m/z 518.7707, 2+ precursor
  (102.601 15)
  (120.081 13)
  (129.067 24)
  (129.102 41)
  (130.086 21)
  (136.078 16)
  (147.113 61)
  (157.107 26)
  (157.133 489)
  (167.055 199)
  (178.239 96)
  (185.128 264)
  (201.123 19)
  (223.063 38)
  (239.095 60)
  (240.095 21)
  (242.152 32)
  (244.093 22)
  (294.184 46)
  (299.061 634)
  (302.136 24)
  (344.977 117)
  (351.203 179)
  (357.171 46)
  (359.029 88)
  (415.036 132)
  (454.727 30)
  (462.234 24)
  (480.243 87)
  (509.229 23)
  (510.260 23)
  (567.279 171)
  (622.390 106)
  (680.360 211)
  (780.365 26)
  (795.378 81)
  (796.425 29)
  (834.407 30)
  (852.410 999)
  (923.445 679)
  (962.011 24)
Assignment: LAGDLSEGFK - very high
PTMs: none | Calculated monoisotopic mass: 1035.5237 Da | Matched intensity: 68% | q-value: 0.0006 | Protein match: Uncharacterized protein (I4F81_000395, A0ACC3BJ52) | Location: 182-191 | Stretches of unproven order: none
Fragment matches: 120.081 [immonium F], 129.067 [internal AG], 129.102 [y1-H2O], 130.086 [y1-NH3], 147.113 [y1], 157.133 [a2], 185.128 [b2], 201.123 [internal LS], 242.152 [b3], 244.093 [internal AGD], 294.184 [y2], 351.203 [y3], 357.171 [b4], 462.234 [y9^2], 480.243 [y4], 510.260 [precursor-NH3^2], 567.279 [y5], 680.360 [y6], 795.378 [y7], 834.407 [y8-H2O], 852.410 [y8], 923.445 [y9]

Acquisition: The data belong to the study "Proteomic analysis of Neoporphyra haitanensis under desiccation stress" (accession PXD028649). Organism(s): Pyropia haitanensis. Sample conditions: material: thalli; treatment: hydrated (control). Proteolytic enzyme: trypsin. Mass spectrometer Orbitrap Fusion Lumos, fragmentation HCD.